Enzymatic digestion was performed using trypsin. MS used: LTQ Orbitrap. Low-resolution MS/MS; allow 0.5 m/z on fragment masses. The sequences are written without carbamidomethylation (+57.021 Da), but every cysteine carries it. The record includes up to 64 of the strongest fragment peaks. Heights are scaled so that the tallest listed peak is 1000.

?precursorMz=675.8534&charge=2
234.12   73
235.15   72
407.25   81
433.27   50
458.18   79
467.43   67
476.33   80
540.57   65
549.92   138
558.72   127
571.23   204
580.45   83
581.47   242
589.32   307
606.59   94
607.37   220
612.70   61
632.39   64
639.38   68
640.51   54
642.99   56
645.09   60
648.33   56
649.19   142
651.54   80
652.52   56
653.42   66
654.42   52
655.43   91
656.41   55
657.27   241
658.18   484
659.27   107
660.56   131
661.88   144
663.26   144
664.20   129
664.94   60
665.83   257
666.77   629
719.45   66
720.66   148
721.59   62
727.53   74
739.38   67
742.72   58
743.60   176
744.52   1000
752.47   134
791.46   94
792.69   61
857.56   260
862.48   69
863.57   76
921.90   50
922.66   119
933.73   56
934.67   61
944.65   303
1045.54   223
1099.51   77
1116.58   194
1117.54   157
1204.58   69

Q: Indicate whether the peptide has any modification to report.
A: Yes, the following: a heavy SILAC label on K12.

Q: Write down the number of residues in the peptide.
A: Residues: 12.

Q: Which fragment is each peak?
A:
| m/z | ion |
|---|---|
| 467.43 | y4 |
| 581.47 | y5 |
| 744.52 | y6 |
| 857.56 | y7 |
| 944.65 | y8 |
| 1045.54 | y9 |
| 1116.58 | y10 |
| 558.72 | y10 2+ |
| 632.39 | y11 2+ |
| 407.25 | b4 |
| 607.37 | b6 |
| 727.53 | y6-NH3 |
| 549.92 | y10-H2O 2+ |
| 476.33 | b5-H2O |
| 589.32 | b6-H2O |
| 752.47 | b7-H2O |
| 666.77 | precursor-H2O 2+ |
| 1117.54 | y10 isotope |

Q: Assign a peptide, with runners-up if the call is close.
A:
  SFATSIYNNLSK[Label:13C(6)] - 99%

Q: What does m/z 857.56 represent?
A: The peak at m/z 857.56 is assigned to y7, which represents the last 7 residues (IYNNLSK), charge 1+.

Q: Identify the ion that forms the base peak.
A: The ion at m/z 744.52 is y6, corresponding to the last 6 residues (YNNLSK), charge 1+.